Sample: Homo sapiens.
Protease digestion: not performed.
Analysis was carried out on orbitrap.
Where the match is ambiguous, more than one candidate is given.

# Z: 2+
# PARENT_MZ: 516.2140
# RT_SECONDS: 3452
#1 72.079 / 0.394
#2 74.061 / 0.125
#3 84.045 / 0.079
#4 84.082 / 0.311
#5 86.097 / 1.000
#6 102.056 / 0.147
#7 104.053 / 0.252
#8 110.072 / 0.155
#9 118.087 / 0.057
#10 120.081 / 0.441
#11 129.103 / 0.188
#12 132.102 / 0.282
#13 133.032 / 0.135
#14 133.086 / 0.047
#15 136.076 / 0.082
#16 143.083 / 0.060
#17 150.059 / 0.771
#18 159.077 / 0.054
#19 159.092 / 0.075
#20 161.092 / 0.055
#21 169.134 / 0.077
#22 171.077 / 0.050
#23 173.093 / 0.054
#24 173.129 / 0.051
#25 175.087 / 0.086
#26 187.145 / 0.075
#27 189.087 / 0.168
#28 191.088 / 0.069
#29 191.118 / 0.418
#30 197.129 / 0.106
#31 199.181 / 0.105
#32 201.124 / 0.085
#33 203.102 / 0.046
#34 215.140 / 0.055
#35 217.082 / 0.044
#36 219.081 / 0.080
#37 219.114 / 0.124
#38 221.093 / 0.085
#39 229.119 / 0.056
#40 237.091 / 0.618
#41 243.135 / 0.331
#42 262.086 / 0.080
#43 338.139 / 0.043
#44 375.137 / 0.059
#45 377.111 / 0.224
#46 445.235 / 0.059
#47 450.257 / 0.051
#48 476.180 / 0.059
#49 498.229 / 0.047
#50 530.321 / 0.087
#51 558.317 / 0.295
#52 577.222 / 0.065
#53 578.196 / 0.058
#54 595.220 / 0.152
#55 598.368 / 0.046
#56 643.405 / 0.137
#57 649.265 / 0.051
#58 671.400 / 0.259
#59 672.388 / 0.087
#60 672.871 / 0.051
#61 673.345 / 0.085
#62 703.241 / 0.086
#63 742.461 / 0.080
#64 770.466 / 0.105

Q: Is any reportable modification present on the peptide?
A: Yes, it is modified: oxidation on M5.

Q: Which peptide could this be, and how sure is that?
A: AFDNM(+15.99)VTSM 0.99

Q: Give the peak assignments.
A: imm V at 72.079; imm T at 74.061; imm M at 104.053; imm F at 120.081; y1 at 150.059; a2 at 191.118; y2-18 at 219.081; b2 at 219.114; y2 at 237.091; y3 at 338.139; int(DNM(+15.99)) at 377.111; int(DNM(+15.99)V) at 476.180; b5-17 at 578.196; b5 at 595.220

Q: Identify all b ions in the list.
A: b2 and b5.

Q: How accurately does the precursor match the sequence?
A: +3.4 ppm, based on a calculated m/z of 516.2123.

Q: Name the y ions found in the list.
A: y1, y2 and y3.